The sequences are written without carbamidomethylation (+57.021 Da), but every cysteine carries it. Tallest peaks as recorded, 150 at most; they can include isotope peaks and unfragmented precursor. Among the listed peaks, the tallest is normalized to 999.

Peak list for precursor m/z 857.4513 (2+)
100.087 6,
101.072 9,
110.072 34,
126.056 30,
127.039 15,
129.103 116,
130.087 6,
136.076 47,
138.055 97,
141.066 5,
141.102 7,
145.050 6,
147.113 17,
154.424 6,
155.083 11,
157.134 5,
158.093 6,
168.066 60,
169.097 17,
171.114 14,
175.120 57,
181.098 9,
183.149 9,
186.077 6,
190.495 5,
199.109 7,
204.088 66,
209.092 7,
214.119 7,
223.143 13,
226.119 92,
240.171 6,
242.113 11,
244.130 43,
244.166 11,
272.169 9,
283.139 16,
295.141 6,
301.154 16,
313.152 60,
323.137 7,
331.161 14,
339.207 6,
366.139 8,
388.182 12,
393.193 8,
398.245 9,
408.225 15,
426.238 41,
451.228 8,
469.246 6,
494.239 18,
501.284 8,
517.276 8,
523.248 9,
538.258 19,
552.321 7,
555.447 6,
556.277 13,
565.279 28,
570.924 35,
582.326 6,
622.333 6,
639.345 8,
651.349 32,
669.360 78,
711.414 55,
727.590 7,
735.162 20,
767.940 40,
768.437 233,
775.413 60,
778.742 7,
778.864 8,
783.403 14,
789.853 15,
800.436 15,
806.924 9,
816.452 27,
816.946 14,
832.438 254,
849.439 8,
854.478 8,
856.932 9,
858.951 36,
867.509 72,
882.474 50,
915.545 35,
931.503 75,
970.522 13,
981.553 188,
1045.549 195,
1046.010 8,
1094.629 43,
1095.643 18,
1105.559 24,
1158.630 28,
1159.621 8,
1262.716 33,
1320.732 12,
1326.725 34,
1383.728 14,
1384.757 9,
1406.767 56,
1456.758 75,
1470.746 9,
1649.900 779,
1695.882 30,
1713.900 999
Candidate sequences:
- DKSGPALNVGPIATAM[Oxidation]R - high
Mass error: +0.1 ppm; Matched intensity: 56%; Backbone bonds with an ion: 12 of 16; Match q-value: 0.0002; Protein match: Kinesin-like protein (Tb10.61.1750, Q388B7); Protein positions: 392-408; Organism: Trypanosoma brucei; Neutral mass: 1712.888 Da; Residues whose order the peaks leave open: D1-K2, P5-A6, P11-I12, A15-M16
Peak annotations: 175.12: y1 | 393.19: y3 | 494.24: y4 | 565.28: y5 | 775.41: y7 | 832.44: y8 | 931.50: y9 | 1045.55: y10 | 1158.63: y11 | 1326.73: y13 | 1383.73: y14 | 244.13: b2 | 331.16: b3 | 388.18: b4 | 556.28: b6 | 669.36: b7 | 783.40: b8 | 882.47: b9 | 158.09: y1-17 | 711.41: y7-64 | 768.44: y8-64 | 867.51: y9-64 | 981.55: y10-64 | 1094.63: y11-64 | 226.12: b2-18 | 313.15: b3-18 | 538.26: b6-18 | 651.35: b7-18 | 854.48: a9 | 1713.90: precursor | 242.11: internal SGP | 339.21: internal GPAL

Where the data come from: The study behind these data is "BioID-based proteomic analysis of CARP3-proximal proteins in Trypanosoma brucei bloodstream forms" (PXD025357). The material is from Trypanosoma brucei. Conditions of this sample: material: cells; time: bloodstream form. Protease: trypsin. Measured on Q Exactive. Fragment peaks have been charge-reduced to 1+ wherever their charge could be determined.